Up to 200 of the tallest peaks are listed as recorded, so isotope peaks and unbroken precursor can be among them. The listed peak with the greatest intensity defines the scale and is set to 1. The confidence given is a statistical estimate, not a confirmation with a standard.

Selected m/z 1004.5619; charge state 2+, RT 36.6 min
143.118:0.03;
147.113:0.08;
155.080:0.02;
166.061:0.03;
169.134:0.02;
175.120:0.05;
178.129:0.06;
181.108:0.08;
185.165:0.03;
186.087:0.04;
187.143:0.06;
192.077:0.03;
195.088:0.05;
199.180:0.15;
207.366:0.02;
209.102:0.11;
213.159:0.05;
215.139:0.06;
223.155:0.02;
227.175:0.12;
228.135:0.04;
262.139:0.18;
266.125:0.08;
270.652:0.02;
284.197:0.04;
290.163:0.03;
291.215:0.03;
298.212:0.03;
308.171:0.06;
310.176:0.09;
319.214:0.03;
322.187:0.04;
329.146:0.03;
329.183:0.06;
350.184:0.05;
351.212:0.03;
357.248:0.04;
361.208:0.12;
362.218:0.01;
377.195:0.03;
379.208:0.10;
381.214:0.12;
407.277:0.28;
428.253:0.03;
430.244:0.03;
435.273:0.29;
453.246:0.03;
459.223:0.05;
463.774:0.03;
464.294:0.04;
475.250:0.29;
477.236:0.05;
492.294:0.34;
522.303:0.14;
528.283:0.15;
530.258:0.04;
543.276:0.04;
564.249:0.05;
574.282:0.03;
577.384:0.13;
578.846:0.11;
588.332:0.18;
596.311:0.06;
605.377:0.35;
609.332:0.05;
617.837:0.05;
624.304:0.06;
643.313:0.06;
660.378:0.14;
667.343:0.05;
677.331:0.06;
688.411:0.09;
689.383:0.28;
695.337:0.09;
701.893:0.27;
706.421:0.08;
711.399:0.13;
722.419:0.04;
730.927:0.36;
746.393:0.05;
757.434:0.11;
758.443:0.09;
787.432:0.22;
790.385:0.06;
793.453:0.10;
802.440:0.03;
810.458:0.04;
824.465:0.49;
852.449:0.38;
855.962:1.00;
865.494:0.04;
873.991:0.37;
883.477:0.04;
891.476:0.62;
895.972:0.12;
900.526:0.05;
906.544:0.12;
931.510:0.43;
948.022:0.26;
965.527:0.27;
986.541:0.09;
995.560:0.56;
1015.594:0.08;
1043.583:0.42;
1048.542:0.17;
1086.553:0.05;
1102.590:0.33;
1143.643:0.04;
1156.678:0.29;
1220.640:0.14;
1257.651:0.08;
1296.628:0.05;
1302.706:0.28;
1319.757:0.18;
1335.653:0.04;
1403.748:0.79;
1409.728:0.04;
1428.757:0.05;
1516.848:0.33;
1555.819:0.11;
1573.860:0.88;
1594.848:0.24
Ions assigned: 147.113 y1, 262.139 y2, 361.208 y3, 475.250 y4, 588.332 y5, 689.383 y6, 852.449 y7, 965.527 y8, 1102.590 y9, 1302.706 y11, 1403.748 y12, 1516.848 y13, 1573.860 y14, 787.432 y14++, 855.962 y15++, 891.476 y16++, 948.022 y17++, 227.175 b2, 298.212 b3, 435.273 b4, 492.294 b5, 605.377 b6, 706.421 b7, 793.453 b8, 906.544 b9, 522.303 b10++, 1156.678 b11, 578.846 b11++, 1319.757 b12, 660.378 b12++, 824.465 b15++, 873.991 b16++, 931.510 b17++, 543.276 y9-NH3++, 688.411 b7-H2O, 701.893 b13-H2O++, 865.494 b16-NH3++, 199.180 a2, 407.277 a4, 464.294 a5, 577.384 a6, 995.560 parent-H2O++, 181.108 int AH-CO, 187.143 int IT-CO, 195.088 int HG, 209.102 int AH, 215.139 int IT, 228.135 int LN, 266.125 int AHG, 308.171 int HGI, 322.187 int LAH, 329.146 int NVD, 329.183 int TLN, 379.208 int LAHG, 428.253 int TLNV
Possible identities:
  ILAHGITSLHLYTLNVDK (0.99)
Mods: none | Chemical formula: C92H150N24O26 | Calculated mass: 2007.1153 Da | Precursor error: -3.0 ppm | Cleavages seen: 17 of 17 | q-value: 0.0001 | Order taken from the database: none

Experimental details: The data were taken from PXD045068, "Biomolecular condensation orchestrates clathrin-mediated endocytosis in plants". The analysed material came from Arabidopsis thaliana. Recorded for this sample: strain: PSB-D; material: cell suspension culture. Proteolytic enzyme: trypsin. The experiment used Q Exactive as its mass spectrometer.